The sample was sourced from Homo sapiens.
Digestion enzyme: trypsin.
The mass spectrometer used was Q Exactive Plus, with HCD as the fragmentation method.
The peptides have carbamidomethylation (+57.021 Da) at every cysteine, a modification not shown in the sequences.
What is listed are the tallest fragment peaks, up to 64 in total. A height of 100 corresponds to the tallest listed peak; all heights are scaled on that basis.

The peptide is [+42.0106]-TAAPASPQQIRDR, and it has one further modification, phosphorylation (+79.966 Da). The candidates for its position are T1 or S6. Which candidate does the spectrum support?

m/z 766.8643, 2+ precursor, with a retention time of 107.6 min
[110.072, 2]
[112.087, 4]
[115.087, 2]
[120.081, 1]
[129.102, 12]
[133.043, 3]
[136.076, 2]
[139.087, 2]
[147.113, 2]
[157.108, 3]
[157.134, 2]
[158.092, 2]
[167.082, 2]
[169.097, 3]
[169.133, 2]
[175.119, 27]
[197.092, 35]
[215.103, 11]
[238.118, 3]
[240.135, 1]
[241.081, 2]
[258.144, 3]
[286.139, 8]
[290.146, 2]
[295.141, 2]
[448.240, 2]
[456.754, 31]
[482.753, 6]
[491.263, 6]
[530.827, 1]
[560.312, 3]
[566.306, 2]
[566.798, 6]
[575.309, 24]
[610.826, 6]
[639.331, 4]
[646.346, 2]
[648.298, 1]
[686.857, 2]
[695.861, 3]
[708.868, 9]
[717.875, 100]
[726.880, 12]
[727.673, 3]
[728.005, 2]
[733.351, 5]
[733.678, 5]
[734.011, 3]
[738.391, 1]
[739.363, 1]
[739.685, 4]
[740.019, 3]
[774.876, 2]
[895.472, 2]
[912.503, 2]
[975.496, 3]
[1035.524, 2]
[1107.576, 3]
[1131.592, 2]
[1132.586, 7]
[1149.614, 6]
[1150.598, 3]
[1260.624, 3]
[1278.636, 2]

The location is S6: [+42.0106]-TAAPAS[+79.9663]PQQIRDR. S6, not T1, is consistent with b2+ at 215.103 and b3+ at 286.139.

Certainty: high
Ion assignments: y1+ +R = 175.119; y2+ +D = 290.146; y7+ = 912.503; y7++ = 456.754; b2+ +[+42.0106]-TA = 215.103; b3+ +A = 286.139; y1-H2O+ = 157.108; y1-NH3+ = 158.092; y7-NH3+ = 895.472; y7-NH3++ = 448.240; y8-H3PO4++ = 491.263; y10-H3PO4+ = 1149.614; y10-H3PO4++ = 575.309; y11-H3PO4++ = 610.826; y12-H3PO4++ = 646.346; b2-H2O+ = 197.092; b12-H3PO4+ = 1260.624; a3+ = 258.144; precursor-H3PO4++ = 717.875; int. AP = 169.097; int. AAP = 240.135; int. PQQIRD = 738.391; imm(R-NH3) = 112.087